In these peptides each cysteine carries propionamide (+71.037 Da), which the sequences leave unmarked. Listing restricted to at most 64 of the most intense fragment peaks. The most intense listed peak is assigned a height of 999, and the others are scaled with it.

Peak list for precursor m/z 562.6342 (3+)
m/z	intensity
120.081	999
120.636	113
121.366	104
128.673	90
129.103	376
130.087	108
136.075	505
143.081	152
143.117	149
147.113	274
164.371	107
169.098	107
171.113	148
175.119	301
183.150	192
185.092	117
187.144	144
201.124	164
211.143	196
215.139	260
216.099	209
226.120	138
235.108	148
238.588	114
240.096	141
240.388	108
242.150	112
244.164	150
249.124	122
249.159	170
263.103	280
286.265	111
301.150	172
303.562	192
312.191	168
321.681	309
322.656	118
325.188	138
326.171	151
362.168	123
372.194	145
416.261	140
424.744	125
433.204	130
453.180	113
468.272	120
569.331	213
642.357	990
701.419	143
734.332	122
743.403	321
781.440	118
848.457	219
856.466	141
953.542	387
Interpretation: FDVATQAPLTPEQLR
Est. probability: 0.99
Calculated mass: 1684.8784 Da
Precursor mass error: +1.4 ppm
Intensity explained: 41%
Protein match: Alanine--tRNA ligase (AARS2, A0AAA9SW81)
Location: 667-681
Organism: Bos taurus
Measured neutral mass: 1684.881 Da
Order not shown by the fragments: F1-D2, T5-A7, P8-L9, P11-E12, Q13-L14
Fragment ions:
ion	m/z
Imm-F	120.081
y1	175.119
a2	235.108
b2	263.103
internal ATQ	301.150
internal PLT	312.191
y5^2	321.681
b3	362.168
y3	416.261
b4	433.204
y8-18^2	468.272
y5	642.357
y6	743.403
y8	953.542

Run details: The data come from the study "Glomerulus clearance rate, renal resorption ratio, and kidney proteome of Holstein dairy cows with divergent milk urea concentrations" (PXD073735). The sample comes from Bos taurus. Kidney cortex and medulla powder was lysed, separated by SDS-PAGE, and each lane cut into 10 slices for in-gel trypsin digestion. Peptides were run on EASY-nLC 1200 C18 nanoLC with a Q Exactive HF Orbitrap; slice data merged per animal. Recorded for this sample: strain: German Holstein; material: kidney cortex and medulla; medium: total mixed ration, 15% crude protein. Protease used: trypsin. MS/MS acquired on Q Exactive HF.